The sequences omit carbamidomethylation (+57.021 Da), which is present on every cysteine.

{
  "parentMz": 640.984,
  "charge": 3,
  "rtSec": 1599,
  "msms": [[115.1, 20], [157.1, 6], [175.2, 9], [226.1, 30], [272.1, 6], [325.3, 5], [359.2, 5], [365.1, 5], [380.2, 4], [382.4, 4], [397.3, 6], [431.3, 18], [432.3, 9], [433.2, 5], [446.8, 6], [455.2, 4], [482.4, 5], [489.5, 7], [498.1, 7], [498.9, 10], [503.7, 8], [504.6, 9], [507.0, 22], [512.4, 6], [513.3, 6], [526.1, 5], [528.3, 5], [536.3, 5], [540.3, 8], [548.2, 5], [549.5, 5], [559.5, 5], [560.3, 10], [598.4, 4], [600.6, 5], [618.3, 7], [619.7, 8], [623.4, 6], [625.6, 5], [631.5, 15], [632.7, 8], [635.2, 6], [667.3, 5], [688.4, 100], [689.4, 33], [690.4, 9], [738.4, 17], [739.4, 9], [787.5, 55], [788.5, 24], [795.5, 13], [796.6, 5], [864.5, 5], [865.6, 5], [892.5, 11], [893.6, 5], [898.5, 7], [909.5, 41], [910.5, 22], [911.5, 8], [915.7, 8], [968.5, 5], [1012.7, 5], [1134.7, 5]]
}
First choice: LEHCVVGNPQVGAEGAQR, almost certain, 99%
Bond coverage: 12 of 17 | Taxon: Toxoplasma gondii | Observed mass: 1919.930 Da | Stretches of unproven order: L1-H3, G15-Q17
Explained peaks: 175.2 is y1; 380.2 is b3; 431.3 is y4; 455.2 is b8²⁺; 503.7 is b9²⁺; 507.0 is y10²⁺; 540.3 is b4; 560.3 is y5; 631.5 is y6; 632.7 is y6 isotope; 688.4 is y7; 689.4 is y7 isotope; 738.4 is b6; 739.4 is b6 isotope; 787.5 is y8; 788.5 is y8 isotope; 795.5 is b7; 796.6 is b7 isotope; 892.5 is b8-NH3; 893.6 is b8-NH3 isotope; 898.5 is y9-NH3; 909.5 is b8; 910.5 is b8 isotope; 915.7 is y9; 1012.7 is y10; 1134.7 is b10

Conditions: Sampled organism(s): Toxoplasma gondii. The proteins were cleaved with trypsin. Acquired on Orbitrap Eclipse. Fragment m/z values are accurate only to about 0.5.